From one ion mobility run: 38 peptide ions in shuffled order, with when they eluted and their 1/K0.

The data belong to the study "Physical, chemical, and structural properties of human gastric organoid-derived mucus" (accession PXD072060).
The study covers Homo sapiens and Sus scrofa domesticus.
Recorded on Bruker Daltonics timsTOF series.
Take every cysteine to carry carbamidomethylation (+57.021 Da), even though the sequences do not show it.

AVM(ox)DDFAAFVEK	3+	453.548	39.9	0.720
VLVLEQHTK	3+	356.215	15.7	0.683
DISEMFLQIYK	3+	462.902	56.9	0.743
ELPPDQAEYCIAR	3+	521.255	28.4	0.781
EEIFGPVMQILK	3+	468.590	60.4	0.779
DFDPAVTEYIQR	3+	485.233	39.3	0.769
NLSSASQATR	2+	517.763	10.1	0.815
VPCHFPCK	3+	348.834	13.8	0.654
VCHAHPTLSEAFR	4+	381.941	22.6	0.707
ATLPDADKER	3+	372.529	10.9	0.711
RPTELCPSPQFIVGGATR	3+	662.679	38.0	0.795
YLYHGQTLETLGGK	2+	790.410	30.5	0.989
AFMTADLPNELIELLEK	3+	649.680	79.5	0.855
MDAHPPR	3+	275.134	5.5	0.641
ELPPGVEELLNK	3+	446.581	47.4	0.735
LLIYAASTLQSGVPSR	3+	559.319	42.5	0.836
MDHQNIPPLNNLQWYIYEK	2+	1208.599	55.4	1.236
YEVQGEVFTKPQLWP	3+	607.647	51.3	0.787
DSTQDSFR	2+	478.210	6.6	0.806
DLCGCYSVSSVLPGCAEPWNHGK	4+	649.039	47.1	0.882
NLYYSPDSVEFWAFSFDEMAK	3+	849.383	74.6	0.968
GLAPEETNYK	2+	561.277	16.5	0.824
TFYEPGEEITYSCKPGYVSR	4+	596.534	36.5	0.847
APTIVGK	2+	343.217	9.1	0.704
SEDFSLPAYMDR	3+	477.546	40.4	0.758
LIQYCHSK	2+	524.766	9.3	0.836
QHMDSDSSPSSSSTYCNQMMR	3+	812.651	21.4	0.857
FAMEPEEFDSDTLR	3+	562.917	41.6	0.794
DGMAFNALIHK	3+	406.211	35.4	0.713
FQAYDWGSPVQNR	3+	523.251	33.8	0.778
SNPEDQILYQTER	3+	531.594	29.8	0.784
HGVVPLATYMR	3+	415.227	32.3	0.754
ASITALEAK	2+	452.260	19.2	0.776
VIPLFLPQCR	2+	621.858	46.1	0.882
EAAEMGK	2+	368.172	2.1	0.738
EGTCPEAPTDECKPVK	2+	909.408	15.2	1.039
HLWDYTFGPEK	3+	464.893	38.5	0.762
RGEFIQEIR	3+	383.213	23.2	0.708